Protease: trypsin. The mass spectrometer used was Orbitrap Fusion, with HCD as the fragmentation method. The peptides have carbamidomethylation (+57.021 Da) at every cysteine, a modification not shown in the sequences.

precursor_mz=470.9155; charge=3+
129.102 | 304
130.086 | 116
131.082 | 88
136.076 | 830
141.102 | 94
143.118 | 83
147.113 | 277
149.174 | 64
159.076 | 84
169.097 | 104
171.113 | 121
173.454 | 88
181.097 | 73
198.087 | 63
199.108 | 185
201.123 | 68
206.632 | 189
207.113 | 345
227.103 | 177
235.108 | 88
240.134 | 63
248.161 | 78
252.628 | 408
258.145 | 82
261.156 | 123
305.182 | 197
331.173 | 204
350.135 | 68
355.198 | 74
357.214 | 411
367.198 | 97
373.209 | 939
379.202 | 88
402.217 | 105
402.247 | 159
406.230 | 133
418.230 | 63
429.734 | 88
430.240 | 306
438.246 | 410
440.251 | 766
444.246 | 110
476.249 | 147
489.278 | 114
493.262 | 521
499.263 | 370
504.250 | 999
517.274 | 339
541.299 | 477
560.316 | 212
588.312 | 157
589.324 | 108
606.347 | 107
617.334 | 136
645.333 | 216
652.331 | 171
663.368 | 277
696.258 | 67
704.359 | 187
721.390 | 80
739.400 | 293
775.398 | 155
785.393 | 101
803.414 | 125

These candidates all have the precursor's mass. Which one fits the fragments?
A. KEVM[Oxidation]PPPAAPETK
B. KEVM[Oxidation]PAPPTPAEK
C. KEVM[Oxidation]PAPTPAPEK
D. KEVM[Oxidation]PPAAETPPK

C - KEVM[Oxidation]PAPTPAPEK. Ion matches (b and y): 6 for A, 7 for B, 9 for C and 6 for D.

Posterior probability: 0.99
Fragment ions:
y1-H2O	129.102
y1-NH3	130.086
y1	147.113
b2-H2O	240.134
b4++	252.628
b2	258.145
y3-H2O	355.198
b3	357.214
int PAPT	367.198
y3	373.209
b4-CH4SO	440.251
y4	444.246
b4	504.250
y5	541.299
y7-H2O	721.390
y7	739.400
Likely co-fragmented peptide: RSSVSAGTGISTGTK, charge 3, m/z 470.25; its peaks: y2 248.161, y3 305.182, b3 331.173, y4 406.230, b4 430.240, y5 493.262, b5 517.274, b6 588.312, y6 606.347, b7 645.333, y7 663.368